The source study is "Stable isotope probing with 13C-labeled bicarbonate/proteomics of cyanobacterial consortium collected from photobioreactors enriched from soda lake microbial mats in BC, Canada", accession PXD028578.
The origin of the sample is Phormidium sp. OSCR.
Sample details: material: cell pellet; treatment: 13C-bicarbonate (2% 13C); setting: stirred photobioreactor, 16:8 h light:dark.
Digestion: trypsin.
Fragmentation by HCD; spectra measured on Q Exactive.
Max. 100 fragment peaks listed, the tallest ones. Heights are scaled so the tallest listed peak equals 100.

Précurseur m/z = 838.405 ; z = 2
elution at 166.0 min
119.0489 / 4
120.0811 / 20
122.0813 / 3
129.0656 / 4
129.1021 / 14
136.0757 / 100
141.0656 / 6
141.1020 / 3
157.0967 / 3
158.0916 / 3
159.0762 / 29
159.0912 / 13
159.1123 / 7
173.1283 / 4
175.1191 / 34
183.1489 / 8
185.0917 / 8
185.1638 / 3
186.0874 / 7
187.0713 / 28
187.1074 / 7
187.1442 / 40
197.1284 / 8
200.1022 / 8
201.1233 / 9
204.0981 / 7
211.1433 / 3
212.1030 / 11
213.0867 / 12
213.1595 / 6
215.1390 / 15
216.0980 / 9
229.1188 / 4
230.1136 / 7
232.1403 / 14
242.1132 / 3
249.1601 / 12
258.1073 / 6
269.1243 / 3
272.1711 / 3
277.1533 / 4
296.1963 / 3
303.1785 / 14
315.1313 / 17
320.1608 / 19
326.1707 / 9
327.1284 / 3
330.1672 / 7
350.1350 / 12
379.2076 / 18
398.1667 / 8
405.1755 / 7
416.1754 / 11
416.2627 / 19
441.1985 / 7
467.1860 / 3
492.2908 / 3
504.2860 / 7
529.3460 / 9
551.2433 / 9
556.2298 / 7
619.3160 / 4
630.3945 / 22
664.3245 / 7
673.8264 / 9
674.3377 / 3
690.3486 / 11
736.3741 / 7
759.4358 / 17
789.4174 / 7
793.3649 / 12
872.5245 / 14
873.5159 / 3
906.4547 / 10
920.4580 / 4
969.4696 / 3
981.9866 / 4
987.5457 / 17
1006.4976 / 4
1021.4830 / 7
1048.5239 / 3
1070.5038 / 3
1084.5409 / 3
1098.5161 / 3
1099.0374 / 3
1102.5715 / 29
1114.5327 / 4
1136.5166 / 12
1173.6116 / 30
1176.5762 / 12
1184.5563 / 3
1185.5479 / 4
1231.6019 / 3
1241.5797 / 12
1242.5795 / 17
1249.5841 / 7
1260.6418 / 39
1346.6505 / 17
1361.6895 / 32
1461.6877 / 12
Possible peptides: no confident match